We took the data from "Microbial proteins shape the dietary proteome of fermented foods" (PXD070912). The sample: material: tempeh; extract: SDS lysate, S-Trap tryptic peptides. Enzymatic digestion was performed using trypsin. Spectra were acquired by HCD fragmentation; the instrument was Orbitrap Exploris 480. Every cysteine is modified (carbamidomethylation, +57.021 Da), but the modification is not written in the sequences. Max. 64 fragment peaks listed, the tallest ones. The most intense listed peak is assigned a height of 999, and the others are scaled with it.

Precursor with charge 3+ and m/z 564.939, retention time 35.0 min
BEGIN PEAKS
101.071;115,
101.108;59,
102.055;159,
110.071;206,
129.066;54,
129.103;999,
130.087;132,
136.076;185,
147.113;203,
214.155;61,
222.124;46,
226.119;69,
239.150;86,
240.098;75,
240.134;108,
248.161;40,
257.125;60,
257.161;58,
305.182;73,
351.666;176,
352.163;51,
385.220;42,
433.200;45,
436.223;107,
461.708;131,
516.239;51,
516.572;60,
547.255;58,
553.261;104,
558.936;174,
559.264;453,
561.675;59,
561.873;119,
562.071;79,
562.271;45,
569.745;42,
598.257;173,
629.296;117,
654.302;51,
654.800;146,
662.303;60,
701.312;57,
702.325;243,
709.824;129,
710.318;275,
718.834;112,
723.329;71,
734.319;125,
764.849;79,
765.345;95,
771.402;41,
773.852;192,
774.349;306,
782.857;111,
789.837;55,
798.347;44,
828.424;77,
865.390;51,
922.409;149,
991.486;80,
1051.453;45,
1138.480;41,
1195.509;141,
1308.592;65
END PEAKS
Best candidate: KQQLGSEGYHEMGTK
Conf.: very high
Calculated mass: 1691.7937 Da | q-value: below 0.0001
Fragment matches: imm(Q) at 101.07, a1 at 101.11, imm(E) at 102.06, imm(H) at 110.07, y1-H2O at 129.10, y1-NH3 at 130.09, imm(Y) at 136.08, y1 at 147.11, b2-H2O at 239.15, b2-NH3 at 240.13, y2 at 248.16, internal QQ at 257.13, b2 at 257.16, y3 at 305.18, y6++ at 351.67, b3 at 385.22, y7++ at 433.20, y4 at 436.22, y8++ at 461.71, y5-H2O at 547.26, precursor-H2O+++ at 558.94, precursor-NH3+++ at 559.26, y10++ at 569.75, y11++ at 598.26, b11++ at 629.30, y12++ at 654.80, y6 at 702.33, y13-H2O++ at 709.82, y13-NH3++ at 710.32, y13++ at 718.83, b13++ at 723.33, b14-H2O++ at 764.85, b14-NH3++ at 765.35, b7 at 771.40, b14++ at 773.85, y14-NH3++ at 774.35, y14++ at 782.86, b8 at 828.42, y7 at 865.39, y8 at 922.41, b9 at 991.49, y9 at 1051.45, y10 at 1138.48, y11 at 1195.51, y12 at 1308.59